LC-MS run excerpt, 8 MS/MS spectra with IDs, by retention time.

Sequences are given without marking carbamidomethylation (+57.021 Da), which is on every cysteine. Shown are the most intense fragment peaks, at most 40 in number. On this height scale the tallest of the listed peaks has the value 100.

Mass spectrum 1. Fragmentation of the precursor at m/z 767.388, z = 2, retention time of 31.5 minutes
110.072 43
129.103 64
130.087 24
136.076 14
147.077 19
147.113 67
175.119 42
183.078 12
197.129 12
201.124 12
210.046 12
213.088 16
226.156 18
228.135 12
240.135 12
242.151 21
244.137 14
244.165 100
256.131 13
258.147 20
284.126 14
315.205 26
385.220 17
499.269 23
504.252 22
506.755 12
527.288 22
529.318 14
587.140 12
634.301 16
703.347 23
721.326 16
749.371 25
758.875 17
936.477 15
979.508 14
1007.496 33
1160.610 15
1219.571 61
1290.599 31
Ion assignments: 147.113 (y1+) | 244.165 (y2+) | 315.205 (y3+) | 527.288 (y5+) | 385.220 (b3+) | 499.269 (b4+) | 1007.496 (b9+) | 504.252 (b9++) | 1219.571 (b11+) | 1290.599 (b12+) | 129.103 (y1-H2O+) | 130.087 (y1-NH3+) | 226.156 (y2-H2O+) | 758.875 (precursor-NH3++) | 213.088 (internal PD) | 284.126 (internal APD)
Call: RVENPPENAPDAPK
Reliability: very likely, 90%

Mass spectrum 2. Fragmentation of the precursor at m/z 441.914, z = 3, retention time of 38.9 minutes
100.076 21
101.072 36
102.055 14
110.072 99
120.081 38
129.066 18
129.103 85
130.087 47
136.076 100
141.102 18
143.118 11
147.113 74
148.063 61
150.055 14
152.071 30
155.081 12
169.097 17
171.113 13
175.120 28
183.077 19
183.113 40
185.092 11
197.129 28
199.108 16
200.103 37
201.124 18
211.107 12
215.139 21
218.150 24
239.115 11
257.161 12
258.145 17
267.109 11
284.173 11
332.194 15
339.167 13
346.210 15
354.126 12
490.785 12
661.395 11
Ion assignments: 147.113 (y1+) | 346.210 (y3+) | 661.395 (y6+) | 197.129 (b2+) | 129.103 (y1-H2O+) | 130.087 (y1-NH3+) | 257.161 (y2-H2O+) | 258.145 (y2-NH3+) | 490.785 (y9-H2O++) | 101.072 (immonium Q) | 102.055 (immonium E) | 110.072 (immonium H)
Call: VPEHTVTTLAQK
Reliability: very likely, 90%

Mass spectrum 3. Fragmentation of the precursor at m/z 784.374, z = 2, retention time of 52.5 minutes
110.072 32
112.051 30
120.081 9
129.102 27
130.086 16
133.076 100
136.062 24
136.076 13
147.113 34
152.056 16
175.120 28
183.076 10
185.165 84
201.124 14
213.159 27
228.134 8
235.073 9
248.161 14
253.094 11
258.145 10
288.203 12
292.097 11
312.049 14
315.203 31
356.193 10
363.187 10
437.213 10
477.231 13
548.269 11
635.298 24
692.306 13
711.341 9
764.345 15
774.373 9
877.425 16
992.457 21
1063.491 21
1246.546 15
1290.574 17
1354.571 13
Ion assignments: 175.120 (y1+) | 774.373 (y7+) | 1246.546 (y11+) | 692.306 (y12++) | 437.213 (b4+) | 110.072 (immonium H)
Call: LAHDLEDAQVDADR
Reliability: very likely, 90%
Looks chimeric with: LVGSM(ox)ADLESANSEK (2+, m/z 783.87): 147.113 (y1+) | 213.159 (b2+) | 363.187 (y3+) | 477.231 (y4+) | 548.269 (y5+) | 635.298 (y6+) | 764.345 (y7+) | 877.425 (y8+) | 992.457 (y9+) | 1063.491 (y10+) | 1354.571 (y13+)

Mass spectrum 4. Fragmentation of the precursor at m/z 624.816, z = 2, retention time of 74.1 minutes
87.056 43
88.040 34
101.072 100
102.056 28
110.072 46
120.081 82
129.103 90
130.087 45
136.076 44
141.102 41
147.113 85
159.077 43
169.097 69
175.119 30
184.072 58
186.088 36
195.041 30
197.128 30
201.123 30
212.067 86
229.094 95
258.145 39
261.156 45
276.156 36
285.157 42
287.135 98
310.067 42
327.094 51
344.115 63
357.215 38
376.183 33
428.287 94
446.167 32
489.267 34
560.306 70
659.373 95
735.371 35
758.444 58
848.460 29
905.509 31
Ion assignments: 147.113 (y1+) | 276.156 (y2+) | 489.267 (y4+) | 560.306 (y5+) | 659.373 (y6+) | 758.444 (y7+) | 905.509 (y8+) | 229.094 (b2+) | 129.103 (y1-H2O+) | 130.087 (y1-NH3+) | 258.145 (y2-H2O+) | 357.215 (y3-H2O+) | 212.067 (b2-NH3+) | 327.094 (b3-NH3+) | 87.056 (a1+) | 186.088 (internal AN) | 285.157 (internal VAN) | 88.040 (immonium D) | 102.056 (immonium E) | 120.081 (immonium F)
Call: NNDFVVANVEK
Reliability: near certain, 99%

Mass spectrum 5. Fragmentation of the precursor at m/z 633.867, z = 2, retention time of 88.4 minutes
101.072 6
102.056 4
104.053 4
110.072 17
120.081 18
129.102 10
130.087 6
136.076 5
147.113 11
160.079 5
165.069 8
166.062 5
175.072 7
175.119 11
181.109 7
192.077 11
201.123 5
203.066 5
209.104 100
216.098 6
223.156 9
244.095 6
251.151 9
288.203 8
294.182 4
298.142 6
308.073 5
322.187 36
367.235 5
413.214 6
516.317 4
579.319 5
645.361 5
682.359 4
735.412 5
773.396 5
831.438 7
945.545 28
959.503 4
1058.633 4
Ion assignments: 147.113 (y1+) | 579.319 (y5+) | 735.412 (y7+) | 945.545 (y9+) | 1058.633 (y10+) | 209.104 (b2+) | 322.187 (b3+) | 129.102 (y1-H2O+) | 130.087 (y1-NH3+) | 181.109 (a2+) | 201.123 (internal VT) | 223.156 (internal HI-CO) | 251.151 (internal HI) | 367.235 (internal PIGV) | 104.053 (immonium M) | 110.072 (immonium H)
Call: AHIPIGVTMTVK
Reliability: very likely, 90%

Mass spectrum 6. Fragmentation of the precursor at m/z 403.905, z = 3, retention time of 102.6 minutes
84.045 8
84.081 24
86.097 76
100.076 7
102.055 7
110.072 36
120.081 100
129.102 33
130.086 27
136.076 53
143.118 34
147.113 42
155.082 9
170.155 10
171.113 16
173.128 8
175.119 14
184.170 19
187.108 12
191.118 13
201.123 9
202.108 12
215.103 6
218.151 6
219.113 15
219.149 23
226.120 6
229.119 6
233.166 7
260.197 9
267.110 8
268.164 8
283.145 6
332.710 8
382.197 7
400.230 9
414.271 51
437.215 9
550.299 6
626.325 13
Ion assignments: 147.113 (y1+) | 260.197 (y2+) | 414.271 (y4+) | 332.710 (y6++) | 129.102 (y1-H2O+) | 130.086 (y1-NH3+) | 219.149 (a2+) | 143.118 (internal AV-CO) | 155.082 (internal PG) | 171.113 (internal AV) | 191.118 (internal FA-CO) | 201.123 (internal VE-CO) | 219.113 (internal FA) | 229.119 (internal VE) | 267.110 (internal EH) | 268.164 (internal IPG) | 437.215 (internal AVEH) | 84.045 (immonium E-H2O) | 84.081 (immonium K-NH3) | 86.097 (immonium L/I) | 102.055 (immonium E) | 110.072 (immonium H) | 120.081 (immonium F)
Call: VFAVEHIPGLK
Reliability: very likely, 90%

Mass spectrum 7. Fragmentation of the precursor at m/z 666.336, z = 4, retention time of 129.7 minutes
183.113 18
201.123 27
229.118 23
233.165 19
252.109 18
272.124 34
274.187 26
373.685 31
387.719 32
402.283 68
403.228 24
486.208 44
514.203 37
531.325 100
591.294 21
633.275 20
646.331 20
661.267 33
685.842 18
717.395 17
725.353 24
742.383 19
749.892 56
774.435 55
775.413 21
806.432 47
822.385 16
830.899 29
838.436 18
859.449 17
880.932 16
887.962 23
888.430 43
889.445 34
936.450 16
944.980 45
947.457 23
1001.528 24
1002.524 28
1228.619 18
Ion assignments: 402.283 (y3+) | 531.325 (y4+) | 717.395 (y5+) | 774.435 (y6+) | 387.719 (y6++) | 889.445 (y7+) | 1002.524 (y8+) | 1228.619 (y10+) | 749.892 (y12++) | 806.432 (y13++) | 887.962 (y14++) | 944.980 (y15++) | 1001.528 (y16++) | 514.203 (b4+) | 661.267 (b5+) | 830.899 (b13++) | 822.385 (b13-NH3++) | 936.450 (b15-NH3++) | 486.208 (a4+) | 633.275 (a5+) | 201.123 (internal ID-CO) | 229.118 (internal ID) | 252.109 (internal NH)
Call: FDNHFINYLNRPEIDGWEVRK
Reliability: near certain, 99%

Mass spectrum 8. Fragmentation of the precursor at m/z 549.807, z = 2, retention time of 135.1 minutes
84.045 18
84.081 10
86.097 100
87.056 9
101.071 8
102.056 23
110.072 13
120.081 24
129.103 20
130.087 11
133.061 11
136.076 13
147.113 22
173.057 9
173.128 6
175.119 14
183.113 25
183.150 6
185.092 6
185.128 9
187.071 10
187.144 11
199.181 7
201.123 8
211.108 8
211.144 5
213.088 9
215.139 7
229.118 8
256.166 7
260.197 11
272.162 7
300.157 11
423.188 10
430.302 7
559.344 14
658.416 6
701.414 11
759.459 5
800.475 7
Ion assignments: 147.113 (y1+) | 260.197 (y2+) | 430.302 (y4+) | 559.344 (y5+) | 658.416 (y6+) | 759.459 (y7+) | 211.108 (b2+) | 129.103 (y1-H2O+) | 130.087 (y1-NH3+) | 423.188 (b4-H2O+) | 84.045 (a1+) | 183.113 (a2+) | 173.128 (internal TV-CO) | 187.071 (internal EG) | 201.123 (internal TV) | 229.118 (internal VE) | 300.157 (internal EGI) | 84.081 (immonium K-NH3) | 86.097 (immonium L/I) | 101.071 (immonium Q) | 102.056 (immonium E)
Call: (pyro)-QVETVEGILK
Reliability: near certain, 99%

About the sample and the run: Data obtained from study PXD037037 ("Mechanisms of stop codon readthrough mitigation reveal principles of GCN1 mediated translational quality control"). Species listed for the study: Caenorhabditis elegans and Homo sapiens. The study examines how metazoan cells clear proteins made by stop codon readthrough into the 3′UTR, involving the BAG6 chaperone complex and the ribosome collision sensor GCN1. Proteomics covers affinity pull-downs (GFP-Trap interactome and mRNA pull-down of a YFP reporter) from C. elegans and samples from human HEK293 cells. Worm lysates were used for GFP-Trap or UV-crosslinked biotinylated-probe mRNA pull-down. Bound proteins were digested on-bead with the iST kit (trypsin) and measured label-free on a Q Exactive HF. Protein cleavage by trypsin. Data were collected with HCD fragmentation on Q Exactive HF.